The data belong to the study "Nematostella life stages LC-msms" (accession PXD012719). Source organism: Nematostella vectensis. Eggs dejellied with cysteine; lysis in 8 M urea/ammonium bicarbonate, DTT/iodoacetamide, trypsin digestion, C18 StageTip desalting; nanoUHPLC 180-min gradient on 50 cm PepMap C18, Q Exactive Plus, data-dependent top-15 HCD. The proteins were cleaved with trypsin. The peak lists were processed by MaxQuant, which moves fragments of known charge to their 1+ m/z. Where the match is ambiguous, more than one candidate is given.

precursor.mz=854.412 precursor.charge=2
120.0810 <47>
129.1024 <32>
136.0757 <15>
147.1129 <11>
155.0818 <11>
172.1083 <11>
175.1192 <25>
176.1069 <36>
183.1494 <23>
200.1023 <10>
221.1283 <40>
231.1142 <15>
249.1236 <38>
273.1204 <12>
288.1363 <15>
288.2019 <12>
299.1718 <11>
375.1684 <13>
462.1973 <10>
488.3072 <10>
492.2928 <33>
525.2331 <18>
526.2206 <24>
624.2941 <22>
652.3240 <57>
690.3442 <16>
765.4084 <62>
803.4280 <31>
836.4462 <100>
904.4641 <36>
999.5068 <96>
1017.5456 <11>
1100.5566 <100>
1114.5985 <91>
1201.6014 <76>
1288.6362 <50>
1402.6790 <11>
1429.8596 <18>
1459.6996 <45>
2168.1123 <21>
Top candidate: FTGNSTTYALC(+57.02)GFLR
ID confidence: 0.99
Calculated mass: 1706.8086 Da
Backbone bonds with an ion: 12 of 14
Protein match: 40S ribosomal protein S21 (NEMVEDRAFT_v1g109201, A7S8Q0)
Order not fixed by the main ion series: F1-T2, G12-F13
Fragment matches:
836.4462  y7
1100.5566  y9
999.5068  y8
1201.6014  y10
765.4084  y6
652.3240  y5
1288.6362  y11
120.0810  immonium F
1459.6996  y13
221.1283  a2
249.1236  b2
492.2928  y4
175.1192  y1
288.1363  b3-H2O
136.0757  immonium Y
231.1142  b2-H2O
273.1204  int. TGN
288.2019  y2
1402.6790  y12